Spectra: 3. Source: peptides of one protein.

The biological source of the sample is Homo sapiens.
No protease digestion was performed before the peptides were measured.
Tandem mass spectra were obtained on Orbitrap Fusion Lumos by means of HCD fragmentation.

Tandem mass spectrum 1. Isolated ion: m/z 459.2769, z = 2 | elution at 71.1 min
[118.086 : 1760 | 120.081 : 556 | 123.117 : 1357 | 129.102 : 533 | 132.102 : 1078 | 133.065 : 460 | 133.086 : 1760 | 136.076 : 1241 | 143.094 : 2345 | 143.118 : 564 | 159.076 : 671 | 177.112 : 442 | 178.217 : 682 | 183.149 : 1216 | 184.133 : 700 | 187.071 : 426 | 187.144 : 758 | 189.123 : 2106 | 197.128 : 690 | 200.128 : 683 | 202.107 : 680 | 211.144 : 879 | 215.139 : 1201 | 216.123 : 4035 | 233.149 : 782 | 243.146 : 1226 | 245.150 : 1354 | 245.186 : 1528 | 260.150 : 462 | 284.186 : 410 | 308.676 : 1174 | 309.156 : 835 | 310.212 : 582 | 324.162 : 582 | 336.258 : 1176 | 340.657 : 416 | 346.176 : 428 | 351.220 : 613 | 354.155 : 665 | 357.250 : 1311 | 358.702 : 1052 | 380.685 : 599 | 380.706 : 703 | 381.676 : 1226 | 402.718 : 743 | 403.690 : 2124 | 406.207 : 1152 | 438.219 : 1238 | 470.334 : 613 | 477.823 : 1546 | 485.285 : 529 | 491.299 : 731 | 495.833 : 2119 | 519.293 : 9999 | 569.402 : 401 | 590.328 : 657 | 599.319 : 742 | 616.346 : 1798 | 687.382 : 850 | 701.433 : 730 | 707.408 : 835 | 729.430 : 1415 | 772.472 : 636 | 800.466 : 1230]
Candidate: IPPPNPLAV
Chance of being right: 0.90
Other contenders: PLPGPGPALV (0.10)
Fragment assignments (top candidate): [(519.29, "b5"), (189.12, "y2"), (616.35, "b6"), (118.09, "y1"), (729.43, "b7"), (800.47, "b8"), (183.15, "a2"), (406.21, "int. PPPN"), (211.14, "b2"), (309.16, "int. PPN"), (707.41, "y7"), (599.32, "b6-NH3"), (491.30, "a5"), (701.43, "a7"), (590.33, "int. PPNPLA"), (772.47, "a8")]

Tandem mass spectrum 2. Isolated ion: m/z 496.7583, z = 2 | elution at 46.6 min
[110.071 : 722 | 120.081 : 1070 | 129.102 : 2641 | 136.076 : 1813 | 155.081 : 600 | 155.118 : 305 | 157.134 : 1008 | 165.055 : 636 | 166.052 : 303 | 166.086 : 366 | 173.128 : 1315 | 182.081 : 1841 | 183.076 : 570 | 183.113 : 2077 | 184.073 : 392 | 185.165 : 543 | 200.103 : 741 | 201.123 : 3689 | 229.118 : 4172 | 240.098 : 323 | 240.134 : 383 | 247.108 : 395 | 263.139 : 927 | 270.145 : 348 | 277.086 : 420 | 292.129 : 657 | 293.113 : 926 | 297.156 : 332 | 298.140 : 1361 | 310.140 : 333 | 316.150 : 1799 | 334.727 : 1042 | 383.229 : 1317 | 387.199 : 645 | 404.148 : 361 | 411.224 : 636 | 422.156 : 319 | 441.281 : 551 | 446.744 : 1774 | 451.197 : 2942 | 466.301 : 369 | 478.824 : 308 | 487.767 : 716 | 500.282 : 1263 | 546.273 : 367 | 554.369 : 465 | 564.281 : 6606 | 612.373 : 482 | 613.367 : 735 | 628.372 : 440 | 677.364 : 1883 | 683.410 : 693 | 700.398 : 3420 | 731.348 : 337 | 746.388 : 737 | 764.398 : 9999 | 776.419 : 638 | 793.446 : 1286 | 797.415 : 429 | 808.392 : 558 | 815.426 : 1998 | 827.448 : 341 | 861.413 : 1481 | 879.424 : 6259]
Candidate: LDSLIREM(+15.99)
Chance of being right: 0.99
Fragment assignments: [(764.40, "y6"), (564.28, "y4"), (879.42, "y7"), (229.12, "b2"), (201.12, "a2"), (700.40, "y6-CH4SO"), (451.20, "y3"), (815.43, "y7-CH4SO"), (677.36, "y5"), (316.15, "b3"), (861.41, "y7-H2O"), (298.14, "b3-H2O"), (500.28, "y4-CH4SO"), (746.39, "y6-H2O"), (613.37, "y5-CH4SO"), (387.20, "y3-CH4SO"), (411.22, "b4-H2O"), (277.09, "y2-H2O"), (546.27, "y4-H2O"), (166.05, "y1")]

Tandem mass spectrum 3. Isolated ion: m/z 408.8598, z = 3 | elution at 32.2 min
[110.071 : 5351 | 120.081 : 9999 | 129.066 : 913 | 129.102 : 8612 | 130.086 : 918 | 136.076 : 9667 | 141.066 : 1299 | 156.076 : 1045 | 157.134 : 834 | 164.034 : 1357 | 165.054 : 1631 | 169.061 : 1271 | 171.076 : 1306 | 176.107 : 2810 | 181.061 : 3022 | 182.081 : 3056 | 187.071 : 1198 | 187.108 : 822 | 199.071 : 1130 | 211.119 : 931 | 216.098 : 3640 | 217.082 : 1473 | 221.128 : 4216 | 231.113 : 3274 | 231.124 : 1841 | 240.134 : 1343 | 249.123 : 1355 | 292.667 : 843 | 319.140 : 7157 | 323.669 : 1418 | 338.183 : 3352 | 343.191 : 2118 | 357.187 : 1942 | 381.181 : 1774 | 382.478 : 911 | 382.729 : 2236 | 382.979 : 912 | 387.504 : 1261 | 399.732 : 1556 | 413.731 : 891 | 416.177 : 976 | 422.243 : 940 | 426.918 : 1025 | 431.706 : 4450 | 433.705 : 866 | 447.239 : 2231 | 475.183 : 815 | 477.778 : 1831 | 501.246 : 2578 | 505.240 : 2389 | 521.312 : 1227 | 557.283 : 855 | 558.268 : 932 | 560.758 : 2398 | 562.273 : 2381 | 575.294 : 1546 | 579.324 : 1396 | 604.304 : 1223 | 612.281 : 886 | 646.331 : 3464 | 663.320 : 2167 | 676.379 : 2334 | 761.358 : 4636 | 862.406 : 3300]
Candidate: SQFTDAQKHY
Chance of being right: 0.99
Fragment assignments: [(120.08, "imm(F)"), (136.08, "imm(Y)"), (319.14, "y2"), (110.07, "imm(H)"), (761.36, "y6"), (431.71, "y7++"), (221.13, "int. FT-CO"), (216.10, "b2"), (646.33, "y5"), (862.41, "y7"), (231.11, "int. FT-H2O"), (182.08, "y1"), (560.76, "y9-NH3++"), (505.24, "y8++"), (447.24, "y3"), (381.18, "y6++"), (575.29, "y4"), (217.08, "int. TD"), (323.67, "y5++"), (249.12, "int. FT"), (187.07, "int. DA"), (199.07, "b2-NH3"), (416.18, "int. TDAQ"), (558.27, "y4-NH3"), (557.28, "y4-H2O")]

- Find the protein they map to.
  Desmoplakin (DSP, P15924).